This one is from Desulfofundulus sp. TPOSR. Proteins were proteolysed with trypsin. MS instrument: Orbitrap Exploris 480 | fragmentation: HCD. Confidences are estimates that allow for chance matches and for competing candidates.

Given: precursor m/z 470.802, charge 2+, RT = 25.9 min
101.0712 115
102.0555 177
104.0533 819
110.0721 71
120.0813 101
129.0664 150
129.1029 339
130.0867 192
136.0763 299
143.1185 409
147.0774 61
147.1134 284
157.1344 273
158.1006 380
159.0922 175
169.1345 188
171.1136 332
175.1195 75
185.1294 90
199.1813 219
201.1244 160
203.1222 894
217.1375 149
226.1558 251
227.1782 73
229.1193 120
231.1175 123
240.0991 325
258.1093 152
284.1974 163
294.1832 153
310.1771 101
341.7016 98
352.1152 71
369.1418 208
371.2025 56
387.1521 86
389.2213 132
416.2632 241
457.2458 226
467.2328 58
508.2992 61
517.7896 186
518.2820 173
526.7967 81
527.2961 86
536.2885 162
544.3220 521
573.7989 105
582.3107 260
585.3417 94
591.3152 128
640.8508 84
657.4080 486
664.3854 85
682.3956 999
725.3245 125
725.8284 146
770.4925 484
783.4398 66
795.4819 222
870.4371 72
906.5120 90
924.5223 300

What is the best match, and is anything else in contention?
* AVLLQGALR - 0.99

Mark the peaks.
175.1195 y1
416.2632 y4
544.3220 y5
657.4080 y6
770.4925 y7
171.1136 b2
284.1974 b3
527.2961 y5-17
143.1185 a2
101.0712 Q immonium

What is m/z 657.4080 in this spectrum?
m/z 657.4080, ion y6, the last 6 residues (LQGALR), charge 1+.